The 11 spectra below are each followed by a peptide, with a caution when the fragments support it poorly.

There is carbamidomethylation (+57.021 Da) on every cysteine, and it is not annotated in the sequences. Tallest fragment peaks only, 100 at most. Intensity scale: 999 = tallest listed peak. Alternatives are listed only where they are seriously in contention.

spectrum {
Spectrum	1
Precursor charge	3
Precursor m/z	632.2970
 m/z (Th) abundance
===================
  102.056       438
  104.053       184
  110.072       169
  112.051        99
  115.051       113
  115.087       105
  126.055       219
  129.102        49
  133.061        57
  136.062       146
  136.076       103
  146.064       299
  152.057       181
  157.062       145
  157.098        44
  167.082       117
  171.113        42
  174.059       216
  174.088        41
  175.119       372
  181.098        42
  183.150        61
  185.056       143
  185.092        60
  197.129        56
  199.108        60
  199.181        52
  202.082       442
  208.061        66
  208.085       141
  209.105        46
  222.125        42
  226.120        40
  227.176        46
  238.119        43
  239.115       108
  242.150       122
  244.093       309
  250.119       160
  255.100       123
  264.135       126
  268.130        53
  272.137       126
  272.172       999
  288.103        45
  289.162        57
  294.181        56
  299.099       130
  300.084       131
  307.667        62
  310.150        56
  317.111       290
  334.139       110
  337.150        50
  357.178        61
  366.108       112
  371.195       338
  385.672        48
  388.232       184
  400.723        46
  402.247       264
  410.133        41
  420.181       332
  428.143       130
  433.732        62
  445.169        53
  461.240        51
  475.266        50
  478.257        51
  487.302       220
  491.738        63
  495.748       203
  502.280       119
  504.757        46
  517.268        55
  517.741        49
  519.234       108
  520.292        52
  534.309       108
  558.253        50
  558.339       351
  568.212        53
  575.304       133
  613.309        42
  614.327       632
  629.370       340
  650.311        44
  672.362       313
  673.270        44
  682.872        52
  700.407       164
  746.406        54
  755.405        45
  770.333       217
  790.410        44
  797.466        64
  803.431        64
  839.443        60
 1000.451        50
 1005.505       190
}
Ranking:
1. [Acetyl]-TEPIAHTPS[Phospho]PQPDLNR (moderate)
2. [Acetyl]-TEPIAHT[Phospho]PSPQPDLNR (very weak)
These differ only in where the modification sits.
Measured neutral mass: 1893.869 Da
Fragment ions, taking the likeliest candidate:
102.056  immonium E
110.072  immonium H
175.119  y1+
255.100  b2-H2O+
272.137  y2-NH3+
289.162  y2+
307.667  y5++
402.247  y3+
614.327  y5+
839.443  y7+
1005.505  y9-H3PO4+

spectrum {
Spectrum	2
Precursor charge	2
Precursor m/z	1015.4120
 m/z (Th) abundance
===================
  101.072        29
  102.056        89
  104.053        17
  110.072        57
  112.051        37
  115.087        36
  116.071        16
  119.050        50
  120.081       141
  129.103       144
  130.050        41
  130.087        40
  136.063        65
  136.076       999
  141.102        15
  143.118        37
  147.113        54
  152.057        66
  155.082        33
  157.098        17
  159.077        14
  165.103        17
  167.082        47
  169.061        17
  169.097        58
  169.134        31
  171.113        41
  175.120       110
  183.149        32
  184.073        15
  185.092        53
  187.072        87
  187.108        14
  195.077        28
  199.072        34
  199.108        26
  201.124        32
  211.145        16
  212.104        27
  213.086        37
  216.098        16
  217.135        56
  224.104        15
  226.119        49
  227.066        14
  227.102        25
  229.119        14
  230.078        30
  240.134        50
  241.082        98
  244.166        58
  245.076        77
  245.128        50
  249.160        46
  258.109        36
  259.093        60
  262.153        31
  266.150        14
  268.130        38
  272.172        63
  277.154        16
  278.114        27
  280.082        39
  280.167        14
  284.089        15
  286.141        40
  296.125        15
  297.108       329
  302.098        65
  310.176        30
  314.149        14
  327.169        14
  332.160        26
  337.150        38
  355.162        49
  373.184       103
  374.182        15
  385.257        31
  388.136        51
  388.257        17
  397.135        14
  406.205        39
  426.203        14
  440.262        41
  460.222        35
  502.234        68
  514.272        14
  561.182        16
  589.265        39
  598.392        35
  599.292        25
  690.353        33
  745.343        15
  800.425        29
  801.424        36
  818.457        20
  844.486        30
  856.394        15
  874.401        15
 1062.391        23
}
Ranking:
1. EGVSPFQESGGDEDEGLYD (strong)
Mass error: +1.1 ppm
Matched intensity: 43%
Measured neutral mass: 2028.809 Da
Fragment ions:
101.072  immonium Q
102.056  a1+
120.081  immonium F
136.076  immonium Y
159.077  a2+
169.061  b2-H2O+
187.072  b2+
230.078  GGD internal
268.130  b3-H2O+
284.089  GDE-H2O internal
286.141  b3+
297.108  y2+
302.098  GDE internal
314.149  SPF-H2O internal
332.160  SPF internal
355.162  b4-H2O+
460.222  SPFQ internal
502.234  PFQE internal
589.265  PFQES internal
599.292  b6-H2O+
745.343  b7+
856.394  b8-H2O+
874.401  b8+

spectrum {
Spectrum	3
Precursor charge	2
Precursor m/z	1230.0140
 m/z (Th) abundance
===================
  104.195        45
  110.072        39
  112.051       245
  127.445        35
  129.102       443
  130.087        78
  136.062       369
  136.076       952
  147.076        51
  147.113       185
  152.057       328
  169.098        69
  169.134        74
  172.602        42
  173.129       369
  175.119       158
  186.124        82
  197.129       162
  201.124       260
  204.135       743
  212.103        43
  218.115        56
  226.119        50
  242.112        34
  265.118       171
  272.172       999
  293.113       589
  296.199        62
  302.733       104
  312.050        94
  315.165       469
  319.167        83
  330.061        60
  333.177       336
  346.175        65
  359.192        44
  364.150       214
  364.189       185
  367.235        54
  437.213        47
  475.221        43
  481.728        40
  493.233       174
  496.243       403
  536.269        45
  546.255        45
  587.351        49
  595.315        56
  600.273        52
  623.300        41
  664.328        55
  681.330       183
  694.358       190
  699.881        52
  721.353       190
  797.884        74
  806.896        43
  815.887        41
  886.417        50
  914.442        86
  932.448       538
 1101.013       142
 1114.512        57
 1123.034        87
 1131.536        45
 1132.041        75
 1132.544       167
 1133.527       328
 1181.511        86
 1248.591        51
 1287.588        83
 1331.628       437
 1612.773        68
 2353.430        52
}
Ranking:
1. SLYEASPGGERTT[Phospho]PNGS[Phospho]VYEGK (strong)
2. SLYEAS[Phospho]PGGERTTPNGS[Phospho]VYEGK (very weak)
These differ only in where the modification sits.
Mass error: +1.8 ppm
Matched intensity: 57%
Measured neutral mass: 2458.013 Da
Fragment ions, taking the likeliest candidate:
129.102  y1-H2O+
130.087  y1-NH3+
136.076  immonium Y
147.113  y1+
173.129  a2+
186.124  y2-H2O+
201.124  b2+
204.135  y2+
212.103  PN internal
265.118  YE-CO internal
293.113  YE internal
315.165  y3-H2O+
333.177  y3+
346.175  b3-H2O+
364.150  YEA internal
364.189  b3+
475.221  b4-H2O+
493.233  b4+
496.243  y4+
546.255  b5-H2O+
595.315  y5+
664.328  y6-H3PO4+
721.353  y7-H3PO4+
932.448  y9-H3PO4+
1248.591  b12+
1331.628  b13-H3PO4+

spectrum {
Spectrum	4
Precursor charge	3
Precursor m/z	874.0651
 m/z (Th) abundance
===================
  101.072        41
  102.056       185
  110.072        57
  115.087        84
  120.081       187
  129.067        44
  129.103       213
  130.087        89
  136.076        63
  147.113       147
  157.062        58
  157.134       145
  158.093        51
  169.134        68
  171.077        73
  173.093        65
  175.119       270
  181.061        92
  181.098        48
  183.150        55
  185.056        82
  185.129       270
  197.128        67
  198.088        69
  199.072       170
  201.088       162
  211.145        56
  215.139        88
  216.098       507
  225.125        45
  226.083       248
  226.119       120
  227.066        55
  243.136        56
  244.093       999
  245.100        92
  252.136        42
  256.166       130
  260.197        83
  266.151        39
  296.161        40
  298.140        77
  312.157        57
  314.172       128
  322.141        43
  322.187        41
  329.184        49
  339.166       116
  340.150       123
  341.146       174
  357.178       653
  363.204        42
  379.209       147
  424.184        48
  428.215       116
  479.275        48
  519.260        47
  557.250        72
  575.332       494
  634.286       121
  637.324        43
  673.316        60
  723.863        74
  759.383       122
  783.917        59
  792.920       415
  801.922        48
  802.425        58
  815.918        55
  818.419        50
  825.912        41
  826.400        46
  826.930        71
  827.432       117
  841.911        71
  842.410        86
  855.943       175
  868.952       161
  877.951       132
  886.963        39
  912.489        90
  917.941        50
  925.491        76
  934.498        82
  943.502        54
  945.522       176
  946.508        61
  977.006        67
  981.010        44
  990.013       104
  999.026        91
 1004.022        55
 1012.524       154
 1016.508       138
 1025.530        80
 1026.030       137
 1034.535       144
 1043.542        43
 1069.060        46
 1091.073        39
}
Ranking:
1. NELAELTS[Phospho]PTLTRPGSMS[Phospho]PVGFR (moderate)
2. NELAELTS[Phospho]PTLTRPGS[Phospho]MSPVGFR (very weak)
3. NELAELT[Phospho]SPTLTRPGSMS[Phospho]PVGFR (very weak)
These differ only in where the modification sits.
Measured neutral mass: 2619.173 Da
Fragment ions, taking the likeliest candidate:
102.056  immonium E
120.081  immonium F
157.134  LA-CO internal
158.093  y1-NH3+
169.134  PV-CO internal
173.093  AE-CO internal
175.119  y1+
185.129  LA internal
197.128  PV internal
201.088  AE internal
215.139  LT internal
216.098  a2+
225.125  EL-H2O internal
226.083  b2-H2O+
227.066  b2-NH3+
243.136  EL internal
244.093  b2+
296.161  ELA-H2O internal
314.172  ELA internal
322.187  y2+
329.184  a3+
339.166  b3-H2O+
340.150  b3-NH3+
357.178  b3+
379.209  y3+
428.215  b4+
557.250  b5+
575.332  y5+
637.324  y12-H3PO4++
792.920  y15-H3PO4++
841.911  y15++
842.410  y15++ isotope
1016.508  y10-H3PO4+

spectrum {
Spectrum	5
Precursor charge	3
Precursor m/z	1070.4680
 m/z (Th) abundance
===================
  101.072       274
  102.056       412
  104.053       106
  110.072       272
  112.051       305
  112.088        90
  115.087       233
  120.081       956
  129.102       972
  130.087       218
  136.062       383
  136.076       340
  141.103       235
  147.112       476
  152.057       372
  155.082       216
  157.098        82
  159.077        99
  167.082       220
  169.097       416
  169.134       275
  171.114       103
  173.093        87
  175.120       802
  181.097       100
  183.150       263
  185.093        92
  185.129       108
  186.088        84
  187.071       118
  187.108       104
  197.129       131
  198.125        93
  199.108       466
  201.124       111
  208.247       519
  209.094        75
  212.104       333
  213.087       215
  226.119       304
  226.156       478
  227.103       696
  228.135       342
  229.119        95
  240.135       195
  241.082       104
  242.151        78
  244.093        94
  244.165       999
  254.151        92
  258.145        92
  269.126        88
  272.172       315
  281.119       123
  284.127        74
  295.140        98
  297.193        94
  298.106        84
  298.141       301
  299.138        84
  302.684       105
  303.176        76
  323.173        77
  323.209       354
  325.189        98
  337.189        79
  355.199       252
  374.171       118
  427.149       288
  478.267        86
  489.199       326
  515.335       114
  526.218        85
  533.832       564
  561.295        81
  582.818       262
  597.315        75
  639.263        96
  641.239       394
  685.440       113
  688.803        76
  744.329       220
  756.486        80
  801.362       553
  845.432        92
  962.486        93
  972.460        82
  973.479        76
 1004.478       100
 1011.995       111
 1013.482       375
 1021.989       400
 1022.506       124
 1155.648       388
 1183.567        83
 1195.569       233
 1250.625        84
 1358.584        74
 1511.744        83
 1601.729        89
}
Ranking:
1. VSEPPKPVETGEMEPQS[Phospho]DDDAGGFEKEPK (strong)
Mass error: +0.8 ppm
Matched intensity: 33%
Measured neutral mass: 3208.382 Da
Fragment ions:
101.072  immonium Q
102.056  immonium E
104.053  immonium M
120.081  immonium F
129.102  y1-H2O+
130.087  y1-NH3+
147.112  y1+
169.097  b2-H2O+
186.088  AGG internal
187.108  b2+
226.156  y2-H2O+
242.151  y4-H2O++
244.093  DAG internal
244.165  y2+
298.141  b3-H2O+
323.209  PPK internal
355.199  y3-H2O+
561.295  b11++
688.803  y13-H3PO4++
801.362  y15-H3PO4++
962.486  y9+
1250.625  b12+

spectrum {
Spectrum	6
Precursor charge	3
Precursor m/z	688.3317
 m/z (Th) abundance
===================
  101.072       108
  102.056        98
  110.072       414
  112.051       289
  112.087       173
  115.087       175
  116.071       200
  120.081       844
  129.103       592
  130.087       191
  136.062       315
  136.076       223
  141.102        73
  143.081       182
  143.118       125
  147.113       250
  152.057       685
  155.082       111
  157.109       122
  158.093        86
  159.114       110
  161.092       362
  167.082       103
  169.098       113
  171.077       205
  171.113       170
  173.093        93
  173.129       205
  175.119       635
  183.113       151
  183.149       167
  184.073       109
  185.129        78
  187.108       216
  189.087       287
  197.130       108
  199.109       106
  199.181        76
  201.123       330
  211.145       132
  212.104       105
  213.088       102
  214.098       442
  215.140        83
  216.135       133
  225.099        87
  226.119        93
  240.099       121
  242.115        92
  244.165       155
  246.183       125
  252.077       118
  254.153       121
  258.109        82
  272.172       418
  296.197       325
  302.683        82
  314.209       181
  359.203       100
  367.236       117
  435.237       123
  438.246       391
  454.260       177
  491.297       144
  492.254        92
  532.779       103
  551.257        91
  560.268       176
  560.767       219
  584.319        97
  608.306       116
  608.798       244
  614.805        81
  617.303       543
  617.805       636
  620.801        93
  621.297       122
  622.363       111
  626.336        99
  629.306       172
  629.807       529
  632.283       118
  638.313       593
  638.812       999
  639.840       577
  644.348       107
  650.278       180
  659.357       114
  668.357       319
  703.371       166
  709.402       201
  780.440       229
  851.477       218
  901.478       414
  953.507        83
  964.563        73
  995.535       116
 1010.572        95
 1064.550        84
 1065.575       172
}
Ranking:
1. TSSTAS[Phospho]IPLSHPTPDTSKR (weak)
2. TSS[Phospho]TASIPLSHPTPDTSKR (very weak)
3. TSST[Phospho]ASIPLSHPTPDTSKR (very weak)
4. TS[Phospho]STASIPLSHPTPDTSKR (very weak)
These differ only in where the modification sits.
Measured neutral mass: 2061.973 Da
Fragment ions, taking the likeliest candidate:
110.072  immonium H
112.087  immonium R-NH3
157.109  y1-H2O+
158.093  y1-NH3+
161.092  a2+
171.077  b2-H2O+
175.119  y1+
189.087  b2+
258.109  b3-H2O+
491.297  y4+
532.779  b11-H3PO4++
659.357  y12-H2O++
668.357  y12++
703.371  y6+
901.478  y8+
1064.550  b11-H3PO4+

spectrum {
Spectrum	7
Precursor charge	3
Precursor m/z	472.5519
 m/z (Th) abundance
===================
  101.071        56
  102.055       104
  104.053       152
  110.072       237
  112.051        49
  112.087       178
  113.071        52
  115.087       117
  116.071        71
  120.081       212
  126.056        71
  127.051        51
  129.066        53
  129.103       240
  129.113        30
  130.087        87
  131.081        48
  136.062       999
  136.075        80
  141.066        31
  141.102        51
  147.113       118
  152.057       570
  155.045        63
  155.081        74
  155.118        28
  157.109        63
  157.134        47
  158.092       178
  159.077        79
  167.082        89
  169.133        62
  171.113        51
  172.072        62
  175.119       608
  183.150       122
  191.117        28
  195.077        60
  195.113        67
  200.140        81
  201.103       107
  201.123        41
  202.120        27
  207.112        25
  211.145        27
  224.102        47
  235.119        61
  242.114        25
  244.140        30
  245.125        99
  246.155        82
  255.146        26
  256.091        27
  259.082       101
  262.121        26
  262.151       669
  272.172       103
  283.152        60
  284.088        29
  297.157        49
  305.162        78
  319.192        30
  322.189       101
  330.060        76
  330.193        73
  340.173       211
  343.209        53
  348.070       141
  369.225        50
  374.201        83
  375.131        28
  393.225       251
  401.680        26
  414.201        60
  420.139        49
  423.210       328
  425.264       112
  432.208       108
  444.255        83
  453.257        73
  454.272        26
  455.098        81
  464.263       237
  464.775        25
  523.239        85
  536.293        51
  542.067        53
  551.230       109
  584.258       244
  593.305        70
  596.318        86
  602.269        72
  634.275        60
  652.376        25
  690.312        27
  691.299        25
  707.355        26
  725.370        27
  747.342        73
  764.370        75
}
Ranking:
1. RS[Phospho]NLTGNEAAFR (very strong)
Mass error: -1.1 ppm
Matched intensity: 28%
Measured neutral mass: 1414.634 Da
Fragment ions:
102.055  immonium E
112.087  immonium R-NH3
120.081  immonium F
129.113  a1+
157.109  y1-H2O+
158.092  y1-NH3+
175.119  y1+
297.157  y5++
305.162  y2-NH3+
322.189  y2+
340.173  b3-H3PO4+
393.225  y3+
420.139  b3-H2O+
453.257  b4-H3PO4+
464.263  y4+
523.239  a4+
551.230  b4+
593.305  y5+
634.275  b5-H2O+
691.299  b6-H2O+
707.355  y6+
725.370  b7-H3PO4+
747.342  y7-NH3+
764.370  y7+

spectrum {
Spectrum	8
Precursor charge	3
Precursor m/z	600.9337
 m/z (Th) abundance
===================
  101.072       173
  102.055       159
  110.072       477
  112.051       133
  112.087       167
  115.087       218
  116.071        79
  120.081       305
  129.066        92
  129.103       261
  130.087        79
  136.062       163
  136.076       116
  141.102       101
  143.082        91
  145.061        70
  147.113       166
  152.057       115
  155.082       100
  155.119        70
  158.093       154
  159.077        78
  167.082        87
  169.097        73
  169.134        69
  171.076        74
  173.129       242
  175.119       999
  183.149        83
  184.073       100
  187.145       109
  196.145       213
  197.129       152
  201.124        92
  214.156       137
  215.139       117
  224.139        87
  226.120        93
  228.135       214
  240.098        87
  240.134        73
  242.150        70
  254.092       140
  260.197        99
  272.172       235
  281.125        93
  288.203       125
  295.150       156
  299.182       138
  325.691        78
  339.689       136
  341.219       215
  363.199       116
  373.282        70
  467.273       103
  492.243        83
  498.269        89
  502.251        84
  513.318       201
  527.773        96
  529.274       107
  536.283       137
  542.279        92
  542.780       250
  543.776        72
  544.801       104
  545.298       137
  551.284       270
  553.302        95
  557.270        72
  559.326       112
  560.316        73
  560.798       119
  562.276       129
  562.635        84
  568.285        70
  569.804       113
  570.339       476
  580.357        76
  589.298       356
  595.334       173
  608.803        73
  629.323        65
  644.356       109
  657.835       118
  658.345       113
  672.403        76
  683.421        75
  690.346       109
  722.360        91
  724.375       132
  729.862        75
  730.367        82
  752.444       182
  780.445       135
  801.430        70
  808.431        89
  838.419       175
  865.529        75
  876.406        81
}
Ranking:
1. SGS[Phospho]RKPMTGETPETSR (weak)
2. S[Phospho]GSRKPMTGETPETSR (very weak)
3. SGSRKPMT[Phospho]GETPETSR (very weak)
These differ only in where the modification sits.
Measured neutral mass: 1799.779 Da
Fragment ions, taking the likeliest candidate:
102.055  immonium E
112.087  immonium R-NH3
145.061  b2+
158.093  y1-NH3+
175.119  y1+
295.150  y5++
363.199  y3+
492.243  y4+
568.285  parent-H3PO4+++
589.298  y5+
595.334  b6-H3PO4+
690.346  y6+
876.406  y8+

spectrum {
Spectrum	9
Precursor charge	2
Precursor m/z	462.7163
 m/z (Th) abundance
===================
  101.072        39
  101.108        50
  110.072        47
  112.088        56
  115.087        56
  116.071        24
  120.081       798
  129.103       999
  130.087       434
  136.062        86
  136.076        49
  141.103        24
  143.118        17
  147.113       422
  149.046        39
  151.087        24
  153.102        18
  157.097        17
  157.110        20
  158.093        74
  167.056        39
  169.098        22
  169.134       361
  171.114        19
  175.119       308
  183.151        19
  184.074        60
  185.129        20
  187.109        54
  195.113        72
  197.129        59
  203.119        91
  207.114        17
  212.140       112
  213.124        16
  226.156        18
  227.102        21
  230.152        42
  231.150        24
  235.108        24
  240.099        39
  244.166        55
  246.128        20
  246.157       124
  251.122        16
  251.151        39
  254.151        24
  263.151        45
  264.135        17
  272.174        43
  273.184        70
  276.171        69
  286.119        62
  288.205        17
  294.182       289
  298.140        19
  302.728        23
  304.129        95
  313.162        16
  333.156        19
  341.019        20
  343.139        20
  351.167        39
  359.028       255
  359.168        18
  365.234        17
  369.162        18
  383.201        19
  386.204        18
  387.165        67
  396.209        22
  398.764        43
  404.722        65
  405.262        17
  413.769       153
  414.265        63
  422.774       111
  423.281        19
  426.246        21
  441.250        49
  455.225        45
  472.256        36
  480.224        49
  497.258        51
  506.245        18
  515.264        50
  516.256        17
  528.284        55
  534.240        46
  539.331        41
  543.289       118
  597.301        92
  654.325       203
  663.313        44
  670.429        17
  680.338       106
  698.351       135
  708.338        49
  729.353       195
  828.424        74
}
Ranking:
1. KTS[Phospho]SFFK (strong)
Mass error: +2.9 ppm
Matched intensity: 44%
Measured neutral mass: 923.418 Da
Fragment ions:
101.108  a1+
120.081  immonium F
129.103  y1-H2O+
130.087  y1-NH3+
147.113  y1+
212.140  b2-H2O+
213.124  b2-NH3+
230.152  b2+
276.171  y2-H2O+
294.182  y2+
386.204  b4-H3PO4+
441.250  y3+
528.284  y4+
597.301  y5-H3PO4+
680.338  b6-H3PO4+
698.351  y6-H3PO4+

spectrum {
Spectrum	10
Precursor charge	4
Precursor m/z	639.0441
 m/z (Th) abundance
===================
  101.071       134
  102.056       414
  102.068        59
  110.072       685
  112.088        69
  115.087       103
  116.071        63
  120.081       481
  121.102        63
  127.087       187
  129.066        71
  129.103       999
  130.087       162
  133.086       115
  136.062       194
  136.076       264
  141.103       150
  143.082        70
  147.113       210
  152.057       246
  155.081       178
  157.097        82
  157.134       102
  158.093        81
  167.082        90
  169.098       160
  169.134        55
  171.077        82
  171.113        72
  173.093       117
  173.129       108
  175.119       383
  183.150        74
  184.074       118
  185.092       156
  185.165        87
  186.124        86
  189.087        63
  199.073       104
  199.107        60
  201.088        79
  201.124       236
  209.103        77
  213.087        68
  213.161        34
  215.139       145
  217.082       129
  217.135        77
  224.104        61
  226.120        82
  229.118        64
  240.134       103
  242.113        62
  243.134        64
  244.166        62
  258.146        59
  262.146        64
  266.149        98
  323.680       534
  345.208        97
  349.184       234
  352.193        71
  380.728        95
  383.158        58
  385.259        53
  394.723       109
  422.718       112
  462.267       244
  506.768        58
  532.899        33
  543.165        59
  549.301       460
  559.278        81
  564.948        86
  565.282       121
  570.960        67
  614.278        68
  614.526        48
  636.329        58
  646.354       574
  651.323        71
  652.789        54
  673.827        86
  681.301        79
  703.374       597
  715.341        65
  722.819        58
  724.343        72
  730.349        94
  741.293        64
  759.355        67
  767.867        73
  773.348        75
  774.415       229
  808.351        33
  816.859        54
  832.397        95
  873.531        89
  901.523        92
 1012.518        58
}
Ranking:
1. KGS[Phospho]SVKEGHNEAGTTSEAGPSLSSR (weak)
2. KGSS[Phospho]VKEGHNEAGTTSEAGPSLSSR (very weak)
These differ only in where the modification sits.
Measured neutral mass: 2552.147 Da
Fragment ions, taking the likeliest candidate:
102.056  immonium E
110.072  immonium H
112.088  immonium R-NH3
158.093  y1-NH3+
169.098  b2-NH3+
175.119  y1+
186.124  b2+
224.104  GPS-H2O internal
226.120  AGP internal
242.113  GPS internal
266.149  y5-H2O++
323.680  y6++
349.184  y3+
352.193  y7++
462.267  y4+
549.301  y5+
646.354  y6+
652.789  b12++
681.301  b13++
703.374  y7+
722.819  b14-H2O++
773.348  b15-H2O++
774.415  y8+
816.859  b16-H2O++

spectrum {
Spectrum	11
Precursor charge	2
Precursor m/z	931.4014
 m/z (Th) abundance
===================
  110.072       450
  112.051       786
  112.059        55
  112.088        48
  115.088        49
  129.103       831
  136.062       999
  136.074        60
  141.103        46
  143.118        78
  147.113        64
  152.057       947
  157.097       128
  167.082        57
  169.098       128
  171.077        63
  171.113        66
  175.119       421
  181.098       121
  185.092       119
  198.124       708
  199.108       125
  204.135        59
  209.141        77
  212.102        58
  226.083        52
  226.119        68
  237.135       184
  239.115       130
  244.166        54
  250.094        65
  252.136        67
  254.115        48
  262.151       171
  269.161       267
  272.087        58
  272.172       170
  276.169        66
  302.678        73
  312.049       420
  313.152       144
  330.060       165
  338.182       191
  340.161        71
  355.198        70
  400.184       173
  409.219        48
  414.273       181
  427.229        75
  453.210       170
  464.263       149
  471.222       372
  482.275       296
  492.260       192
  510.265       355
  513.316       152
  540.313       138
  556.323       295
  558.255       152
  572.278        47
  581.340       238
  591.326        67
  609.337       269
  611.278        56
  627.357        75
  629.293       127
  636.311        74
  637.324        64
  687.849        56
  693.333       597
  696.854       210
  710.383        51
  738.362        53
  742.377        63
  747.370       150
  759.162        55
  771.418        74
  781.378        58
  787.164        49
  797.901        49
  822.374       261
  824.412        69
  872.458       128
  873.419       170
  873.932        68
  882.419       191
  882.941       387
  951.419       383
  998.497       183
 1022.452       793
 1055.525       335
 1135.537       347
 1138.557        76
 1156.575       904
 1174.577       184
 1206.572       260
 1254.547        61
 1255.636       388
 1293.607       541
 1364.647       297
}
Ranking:
1. S[Phospho]DSKASAIAEEGPNYSR (weak)
2. SDS[Phospho]KASAIAEEGPNYSR (weak)
These differ only in where the modification sits.
Measured neutral mass: 1860.788 Da
Fragment ions, taking the likeliest candidate:
112.088  immonium R-NH3
136.074  immonium Y
175.119  y1+
262.151  y2+
272.087  b3-H3PO4+
400.184  b4-H3PO4+
471.222  b5-H3PO4+
558.255  b6-H3PO4+
629.293  b7-H3PO4+
636.311  y5+
693.333  y6+
738.362  y14-NH3++
742.377  b8-H3PO4+
781.378  y15-H2O++
822.374  y7+
882.419  parent-H3PO4++
951.419  y8+
1022.452  y9+
1135.537  y10+
1206.572  y11+
1293.607  y12+
1364.647  y13+

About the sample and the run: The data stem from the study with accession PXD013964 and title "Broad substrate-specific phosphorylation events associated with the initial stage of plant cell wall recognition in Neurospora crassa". Derived from Neurospora crassa. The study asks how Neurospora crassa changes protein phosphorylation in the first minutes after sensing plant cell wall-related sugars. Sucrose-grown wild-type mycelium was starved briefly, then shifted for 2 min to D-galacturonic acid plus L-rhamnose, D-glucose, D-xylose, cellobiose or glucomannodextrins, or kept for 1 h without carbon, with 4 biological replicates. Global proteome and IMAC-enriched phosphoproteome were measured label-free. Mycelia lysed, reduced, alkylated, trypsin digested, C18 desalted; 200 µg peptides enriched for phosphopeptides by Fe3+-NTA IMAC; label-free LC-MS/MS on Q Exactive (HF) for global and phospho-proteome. Protein cleavage by trypsin.